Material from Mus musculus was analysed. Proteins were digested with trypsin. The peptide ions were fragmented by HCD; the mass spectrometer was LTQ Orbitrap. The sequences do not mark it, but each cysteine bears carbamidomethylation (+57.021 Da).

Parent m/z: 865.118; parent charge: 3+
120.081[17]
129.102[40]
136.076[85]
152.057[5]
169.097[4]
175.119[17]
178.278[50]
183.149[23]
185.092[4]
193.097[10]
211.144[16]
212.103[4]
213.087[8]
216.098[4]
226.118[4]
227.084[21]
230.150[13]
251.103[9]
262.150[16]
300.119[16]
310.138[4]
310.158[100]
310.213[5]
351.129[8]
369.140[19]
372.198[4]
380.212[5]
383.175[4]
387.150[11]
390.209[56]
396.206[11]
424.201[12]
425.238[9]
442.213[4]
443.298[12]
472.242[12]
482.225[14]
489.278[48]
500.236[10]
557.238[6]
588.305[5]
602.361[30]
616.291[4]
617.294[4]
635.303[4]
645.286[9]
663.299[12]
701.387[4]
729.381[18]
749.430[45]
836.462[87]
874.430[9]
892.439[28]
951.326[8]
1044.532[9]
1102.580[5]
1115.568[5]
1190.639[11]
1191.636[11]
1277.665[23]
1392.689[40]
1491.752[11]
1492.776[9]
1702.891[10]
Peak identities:
- 175.119: y(1) +R
- 262.150: y(2) +S
- 390.209: y(3) +Q
- 489.278: y(4) +V
- 602.361: y(5) +L
- 749.430: y(6) +F
- 836.462: y(7) +S
- 1190.639: y(8) +K(bio)
- 1277.665: y(9) +S
- 1392.689: y(10) +D
- 1491.752: y(11) +V
- 230.150: b(2) +TK
- 616.291: b(6)
- 729.381: b(7) +I
- 892.439: b(8) +Y
- 1102.580: b(10) +PL
- 372.198: y(3)-18
- 874.430: b(8)-18
- 701.387: a(7)
- 183.149: internal-PL-28
- 185.092: internal-PD-28
- 211.144: internal-PL
- 213.087: internal-PD
- 216.098: internal-QS
- 300.119: internal-PDS
- 310.213: internal-PLV
- 387.150: internal-PDSS
- 424.201: internal-SK(bio)-18
- 425.238: internal-PLVD
- 442.213: internal-SK(bio)
- 500.236: internal-PDSSI
- 557.238: internal-DSK(bio)
- 663.299: internal-PDSSIY
- 120.081: immonium F
- 136.076: immonium Y
- 1191.636: y(8) isotope
Interpretation: TKPDSSIYPLVDSK(bio)SFLVQSR (probable)
Modified residues: biotinylation on K14; Calculated mass: 2592.3258 Da; Bond coverage: 15 of 20; Neutral mass: 2592.332 Da; Stretches of unproven order: T1-K2, P3-S6, P9-L10